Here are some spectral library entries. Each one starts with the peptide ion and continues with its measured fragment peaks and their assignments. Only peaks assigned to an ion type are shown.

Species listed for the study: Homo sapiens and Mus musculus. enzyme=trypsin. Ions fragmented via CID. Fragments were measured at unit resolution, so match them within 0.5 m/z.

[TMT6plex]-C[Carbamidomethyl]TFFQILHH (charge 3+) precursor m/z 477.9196
(275.0,145) = y2-H2O
(292.9,96) = y2
(393.2,206) = b4²⁺
(397.6,255) = y6²⁺
(406.0,255) = y3
(471.2,216) = y7²⁺
(472.0,353) = precursor-H2O³⁺
(491.1,268) = b2
(513.8,132) = b6²⁺
(519.2,594) = y4
(520.3,65) = y4 iso1
(638.3,1000) = b3
(639.3,347) = b3 iso1
(647.2,244) = y5
(785.2,72) = b4
(794.2,163) = y6
(913.4,175) = b5
How sure: 0.99